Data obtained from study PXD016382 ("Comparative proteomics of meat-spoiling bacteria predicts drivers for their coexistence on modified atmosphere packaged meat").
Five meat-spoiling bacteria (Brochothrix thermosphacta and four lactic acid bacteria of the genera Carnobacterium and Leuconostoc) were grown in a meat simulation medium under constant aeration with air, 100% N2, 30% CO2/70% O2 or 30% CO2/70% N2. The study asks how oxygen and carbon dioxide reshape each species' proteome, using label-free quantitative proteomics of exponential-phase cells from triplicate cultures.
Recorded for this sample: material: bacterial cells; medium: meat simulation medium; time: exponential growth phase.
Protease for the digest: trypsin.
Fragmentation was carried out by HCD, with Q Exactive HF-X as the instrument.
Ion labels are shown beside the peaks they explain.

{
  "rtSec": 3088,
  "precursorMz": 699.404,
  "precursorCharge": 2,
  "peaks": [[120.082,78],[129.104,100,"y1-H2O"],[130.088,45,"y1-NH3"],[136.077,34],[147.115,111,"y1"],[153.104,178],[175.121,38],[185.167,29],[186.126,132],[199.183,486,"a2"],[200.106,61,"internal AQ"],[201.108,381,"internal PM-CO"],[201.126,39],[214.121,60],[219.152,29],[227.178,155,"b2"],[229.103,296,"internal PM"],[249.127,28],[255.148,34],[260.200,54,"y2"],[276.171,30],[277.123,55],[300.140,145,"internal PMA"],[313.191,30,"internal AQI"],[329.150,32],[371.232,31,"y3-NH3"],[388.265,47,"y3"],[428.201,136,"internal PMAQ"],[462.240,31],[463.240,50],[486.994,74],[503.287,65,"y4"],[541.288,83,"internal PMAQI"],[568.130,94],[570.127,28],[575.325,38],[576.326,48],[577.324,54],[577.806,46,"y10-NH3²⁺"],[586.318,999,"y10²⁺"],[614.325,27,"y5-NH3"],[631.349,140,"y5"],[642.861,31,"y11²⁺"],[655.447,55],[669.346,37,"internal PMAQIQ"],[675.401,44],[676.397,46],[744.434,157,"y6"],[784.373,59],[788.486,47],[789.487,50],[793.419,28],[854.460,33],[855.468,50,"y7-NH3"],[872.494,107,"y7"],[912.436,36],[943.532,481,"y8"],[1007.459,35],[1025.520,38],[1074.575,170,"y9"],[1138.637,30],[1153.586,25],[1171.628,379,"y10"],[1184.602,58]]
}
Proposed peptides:
1. IIPMAQIQDQLK (prob. 0.99)
Elemental formula: C62H108N16O18S | Calculated mass: 1396.7748 Da | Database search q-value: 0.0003 | Order not fixed by the main ion series: none